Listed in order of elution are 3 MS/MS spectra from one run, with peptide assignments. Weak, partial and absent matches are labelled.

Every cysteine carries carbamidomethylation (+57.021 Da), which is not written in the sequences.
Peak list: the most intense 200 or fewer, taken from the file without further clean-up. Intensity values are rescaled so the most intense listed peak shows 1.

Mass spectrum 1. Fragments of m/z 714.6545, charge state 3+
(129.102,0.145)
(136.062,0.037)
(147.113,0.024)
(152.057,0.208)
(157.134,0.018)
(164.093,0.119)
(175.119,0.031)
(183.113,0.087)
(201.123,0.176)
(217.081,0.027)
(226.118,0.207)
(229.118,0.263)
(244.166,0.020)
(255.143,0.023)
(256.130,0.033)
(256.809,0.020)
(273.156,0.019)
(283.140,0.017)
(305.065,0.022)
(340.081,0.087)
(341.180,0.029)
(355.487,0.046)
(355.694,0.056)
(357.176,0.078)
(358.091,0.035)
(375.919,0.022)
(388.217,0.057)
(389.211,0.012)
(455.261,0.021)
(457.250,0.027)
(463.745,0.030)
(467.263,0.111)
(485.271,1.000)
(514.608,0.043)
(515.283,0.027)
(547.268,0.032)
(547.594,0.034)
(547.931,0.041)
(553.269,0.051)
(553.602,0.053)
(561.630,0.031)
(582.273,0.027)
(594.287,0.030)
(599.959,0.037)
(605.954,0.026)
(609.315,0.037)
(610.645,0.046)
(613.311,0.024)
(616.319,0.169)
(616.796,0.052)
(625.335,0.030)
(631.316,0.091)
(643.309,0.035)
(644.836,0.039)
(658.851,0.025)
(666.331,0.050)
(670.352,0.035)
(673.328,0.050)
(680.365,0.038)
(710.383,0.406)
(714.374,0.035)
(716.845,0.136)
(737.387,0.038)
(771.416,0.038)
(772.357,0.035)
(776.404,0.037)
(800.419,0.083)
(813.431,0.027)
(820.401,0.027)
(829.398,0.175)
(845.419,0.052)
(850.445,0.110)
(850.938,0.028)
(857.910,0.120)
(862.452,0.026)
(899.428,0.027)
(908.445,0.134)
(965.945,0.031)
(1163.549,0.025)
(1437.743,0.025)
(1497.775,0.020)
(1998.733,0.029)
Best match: LDTGPQSLS[Phospho]GKST[Phospho]PQPPSGK (50%); or LDTGPQSLS[Phospho]GKS[Phospho]TPQPPSGK (45%)
From protein: General transcription factor IIF subunit 1 (GTF2F1, P35269) | Precursor neutral mass: 2140.942 Da
Marked peaks (top candidate): 147.113 y1 | 388.217 y4 | 485.271 y5 | 710.383 y7 | 355.694 y7++ | 1163.549 y11 | 582.273 y11++ | 229.118 b2 | 129.102 y1-H2O | 273.156 y3-H2O | 467.263 y5-H2O | 616.796 y12-H3PO4++ | 673.328 y13-H3PO4++ | 716.845 y14-H3PO4++ | 829.398 y16-H3PO4++ | 857.910 y17-H3PO4++ | 908.445 y18-H3PO4++ | 965.945 y19-H3PO4++ | 594.287 b6-H2O | 201.123 a2 | 217.081 int(DT) | 226.118 int(PQ) | 256.130 int(TGP) | 283.140 int(GPQ)

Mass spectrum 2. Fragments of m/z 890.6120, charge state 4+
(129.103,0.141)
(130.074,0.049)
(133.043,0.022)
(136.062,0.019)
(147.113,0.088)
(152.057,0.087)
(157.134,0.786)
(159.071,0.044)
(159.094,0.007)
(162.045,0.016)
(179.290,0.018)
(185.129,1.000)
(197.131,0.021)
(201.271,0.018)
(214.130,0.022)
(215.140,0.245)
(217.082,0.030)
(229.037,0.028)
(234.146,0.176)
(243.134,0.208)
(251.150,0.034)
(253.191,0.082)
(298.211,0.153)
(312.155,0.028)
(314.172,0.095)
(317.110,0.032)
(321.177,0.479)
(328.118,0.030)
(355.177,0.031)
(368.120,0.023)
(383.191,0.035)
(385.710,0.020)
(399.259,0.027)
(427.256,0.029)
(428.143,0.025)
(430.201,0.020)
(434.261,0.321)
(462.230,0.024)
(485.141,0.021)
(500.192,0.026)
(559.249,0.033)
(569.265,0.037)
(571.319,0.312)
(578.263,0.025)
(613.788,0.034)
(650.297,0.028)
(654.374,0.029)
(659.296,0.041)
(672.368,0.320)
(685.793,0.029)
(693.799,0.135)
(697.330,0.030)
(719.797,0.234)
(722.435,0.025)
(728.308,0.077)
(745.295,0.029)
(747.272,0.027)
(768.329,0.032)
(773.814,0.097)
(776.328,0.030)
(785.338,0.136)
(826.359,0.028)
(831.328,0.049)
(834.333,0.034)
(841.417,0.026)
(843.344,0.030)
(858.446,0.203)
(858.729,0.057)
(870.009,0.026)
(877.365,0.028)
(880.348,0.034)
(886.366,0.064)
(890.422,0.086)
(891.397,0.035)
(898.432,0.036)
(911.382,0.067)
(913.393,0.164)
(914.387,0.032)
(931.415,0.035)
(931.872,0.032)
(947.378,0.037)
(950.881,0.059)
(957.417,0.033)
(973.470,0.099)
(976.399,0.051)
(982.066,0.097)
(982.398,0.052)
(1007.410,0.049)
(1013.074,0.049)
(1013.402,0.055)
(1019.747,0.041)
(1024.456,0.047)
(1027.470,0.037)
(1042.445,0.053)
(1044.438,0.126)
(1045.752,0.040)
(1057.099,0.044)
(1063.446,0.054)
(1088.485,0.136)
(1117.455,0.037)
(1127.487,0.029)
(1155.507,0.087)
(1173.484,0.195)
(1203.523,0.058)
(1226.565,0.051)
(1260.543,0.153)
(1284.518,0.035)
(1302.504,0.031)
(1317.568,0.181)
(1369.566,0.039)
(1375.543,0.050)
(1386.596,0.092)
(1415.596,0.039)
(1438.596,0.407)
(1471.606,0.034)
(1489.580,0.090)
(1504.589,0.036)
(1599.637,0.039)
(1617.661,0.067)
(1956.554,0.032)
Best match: IALESEGRPEEQMESDNCS[Phospho]GGDDDWTHLSSK (98%)
Chemical formula: C140H216N41O62PS2 | Matched intensity: 57% | From protein: Sequestosome-1 (SQSTM1, Q13501) | Precursor neutral mass: 3558.419 Da | Order not fixed by the main ion series: I1-A2, S5-S19
Marked peaks: 147.113 y1 | 234.146 y2 | 321.177 y3 | 434.261 y4 | 571.319 y5 | 672.368 y6 | 858.446 y7 | 973.470 y8 | 1088.485 y9 | 1203.523 y10 | 1260.543 y11 | 1317.568 y12 | 659.296 y12++ | 185.129 b2 | 298.211 b3 | 427.256 b4 | 129.103 y1-H2O | 841.417 y7-NH3 | 1386.596 y13-H3PO4 | 693.799 y13-H3PO4++ | 773.814 y14-H3PO4++ | 931.872 y17-H3PO4++ | 1302.504 b24-H3PO4++ | 157.134 a2 | 399.259 a4 | 886.366 p-NH3++++ | 214.130 int(GR) | 215.140 int(LE-CO) | 217.082 int(ES) | 243.134 int(LE) | 251.150 int(HL) | 314.172 int(ALE) | 317.110 int(SDN) | 430.201 int(SEGR) | 133.043 C(cam) immonium | 159.094 W immonium

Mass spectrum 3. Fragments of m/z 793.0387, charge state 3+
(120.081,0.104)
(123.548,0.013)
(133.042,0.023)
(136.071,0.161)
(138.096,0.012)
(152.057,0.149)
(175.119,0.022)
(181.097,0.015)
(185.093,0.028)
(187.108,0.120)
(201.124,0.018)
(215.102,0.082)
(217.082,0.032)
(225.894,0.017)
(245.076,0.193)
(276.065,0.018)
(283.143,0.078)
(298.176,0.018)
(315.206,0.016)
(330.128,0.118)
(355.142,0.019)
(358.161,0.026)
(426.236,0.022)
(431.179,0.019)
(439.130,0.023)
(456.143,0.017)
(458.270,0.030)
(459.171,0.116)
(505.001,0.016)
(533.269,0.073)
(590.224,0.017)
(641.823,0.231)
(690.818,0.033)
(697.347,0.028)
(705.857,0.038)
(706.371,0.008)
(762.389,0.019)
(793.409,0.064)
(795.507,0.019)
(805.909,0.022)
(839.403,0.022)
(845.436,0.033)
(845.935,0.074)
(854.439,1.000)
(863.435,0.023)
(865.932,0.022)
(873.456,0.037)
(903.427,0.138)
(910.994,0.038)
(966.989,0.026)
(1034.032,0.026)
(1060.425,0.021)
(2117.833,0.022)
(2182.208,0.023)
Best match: DVDELPSLQPSVGS[Phospho]PSRPSSSR (70%); or DVDELPSLQPS[Phospho]VGSPSRPSSSR (25%)
From protein: Striatin (STRN, O43815) | Precursor neutral mass: 2376.094 Da
Marked peaks (top candidate): 175.119 y1 | 533.269 y5 | 873.456 y8 | 690.818 y13++ | 903.427 y17++ | 215.102 b2 | 330.128 b3 | 459.171 b4 | 641.823 y13-H3PO4++ | 705.857 y14-H3PO4++ | 762.389 y15-H3PO4++ | 805.909 y16-H3PO4++ | 854.439 y17-H3PO4++ | 910.994 y18-H3PO4++ | 187.108 a2 | 431.179 a4 | 185.093 int(PS) | 201.124 int(SL) | 217.082 int(DE-CO) | 245.076 int(DE) | 298.176 int(LPS) | 358.161 int(DEL) | 426.236 int(PSLQ)

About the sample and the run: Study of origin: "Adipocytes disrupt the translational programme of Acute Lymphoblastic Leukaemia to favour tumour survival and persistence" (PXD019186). Species: Homo sapiens. The study asks how bone marrow adipocytes change the signalling of acute lymphoblastic leukaemia cells. Nalm-6 cells were co-cultured with 3T3-L1 adipocytes or pre-adipocytes for 24 or 72 h, then profiled by label-free phosphoproteomics. There were two biological replicates per condition, each injected twice. Enzyme: trypsin. The instrument used was Q Exactive.